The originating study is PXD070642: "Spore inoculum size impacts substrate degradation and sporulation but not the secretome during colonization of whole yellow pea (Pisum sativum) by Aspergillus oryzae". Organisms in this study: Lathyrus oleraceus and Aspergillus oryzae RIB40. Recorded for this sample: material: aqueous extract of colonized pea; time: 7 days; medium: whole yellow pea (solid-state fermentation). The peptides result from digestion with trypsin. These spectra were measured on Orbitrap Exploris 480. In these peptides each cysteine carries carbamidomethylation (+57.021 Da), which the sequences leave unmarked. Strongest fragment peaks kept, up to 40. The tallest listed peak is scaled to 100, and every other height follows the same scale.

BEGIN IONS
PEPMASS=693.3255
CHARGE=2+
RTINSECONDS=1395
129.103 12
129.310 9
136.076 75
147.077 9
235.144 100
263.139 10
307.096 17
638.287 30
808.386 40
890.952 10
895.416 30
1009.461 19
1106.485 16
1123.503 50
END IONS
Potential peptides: {"YVNNSGICETTK": 0.90}
Modified residues: only the fixed ones; Theoretical neutral mass: 1384.6293 Da; Precursor error: +5.2 ppm; Matched intensity: 89%; Protein: Carboxypeptidase (AO090012000706, Q2UC77); Protein positions: 55-66; Protein's organism: Aspergillus oryzae; Specificity: one end was not made by the enzyme; Residues whose order the peaks leave open: Y1-V2, G6-I7, C8-K12
Annotation: 638.287 [y5] | 808.386 [y7] | 895.416 [y8] | 1009.461 [y9] | 1123.503 [y10] | 263.139 [b2] | 129.103 [y1-H2O] | 1106.485 [y10-NH3] | 235.144 [a2] | 136.076 [immonium Y]